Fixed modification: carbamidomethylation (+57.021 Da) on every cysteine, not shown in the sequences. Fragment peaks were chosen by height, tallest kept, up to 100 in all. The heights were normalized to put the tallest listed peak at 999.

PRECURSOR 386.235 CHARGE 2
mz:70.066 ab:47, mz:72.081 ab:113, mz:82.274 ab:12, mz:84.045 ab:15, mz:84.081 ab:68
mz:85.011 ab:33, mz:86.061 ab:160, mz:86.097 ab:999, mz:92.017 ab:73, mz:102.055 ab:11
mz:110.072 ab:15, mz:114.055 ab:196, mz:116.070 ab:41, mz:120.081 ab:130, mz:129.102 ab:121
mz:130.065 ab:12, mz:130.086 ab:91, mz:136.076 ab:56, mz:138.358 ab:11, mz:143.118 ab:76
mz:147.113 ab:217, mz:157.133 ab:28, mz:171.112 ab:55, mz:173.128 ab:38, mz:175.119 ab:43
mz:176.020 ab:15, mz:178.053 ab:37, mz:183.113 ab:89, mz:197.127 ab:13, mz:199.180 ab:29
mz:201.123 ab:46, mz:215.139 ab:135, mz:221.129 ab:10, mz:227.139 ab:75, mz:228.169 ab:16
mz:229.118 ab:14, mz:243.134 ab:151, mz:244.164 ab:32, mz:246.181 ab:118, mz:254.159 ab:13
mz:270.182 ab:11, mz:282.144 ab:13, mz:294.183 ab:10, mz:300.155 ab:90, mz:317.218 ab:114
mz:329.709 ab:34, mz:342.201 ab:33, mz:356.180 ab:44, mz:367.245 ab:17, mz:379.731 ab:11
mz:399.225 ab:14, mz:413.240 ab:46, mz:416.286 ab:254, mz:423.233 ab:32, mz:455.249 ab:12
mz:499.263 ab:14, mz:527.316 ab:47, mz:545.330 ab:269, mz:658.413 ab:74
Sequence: [+42.0106]-ALEVAVK - 99%
PTMs: acetylation on the N-terminus; Chemical formula: C35H62N8O11; Theoretical neutral mass: 770.4538 Da; Backbone bonds with an ion: 6 of 6
Fragment assignments:
- imm. V, 72.08
- imm. E-H2O, 84.05
- imm. K-NH3, 84.08
- a1, 86.06
- imm. L/I, 86.10
- imm. E, 102.06
- b1, 114.06
- y1-H2O, 129.10
- y1-NH3, 130.09
- internal VA-CO, 143.12
- y1, 147.11
- internal VA, 171.11
- internal EV-CO, 201.12
- internal LE-CO, 215.14
- b2, 227.14
- y2-H2O, 228.17
- internal EV, 229.12
- internal LE, 243.13
- y2, 246.18
- internal VAV, 270.18
- internal EVA-H2O, 282.14
- internal EVA, 300.16
- y3, 317.22
- y6²⁺, 329.71
- internal LEV, 342.20
- b3, 356.18
- internal EVAV, 399.23
- internal LEVA, 413.24
- y4, 416.29
- b4, 455.25
- y5-H2O, 527.32
- y5, 545.33
- y6, 658.41

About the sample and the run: Cleavage enzyme: trypsin. Spectra were acquired on Q Exactive HF.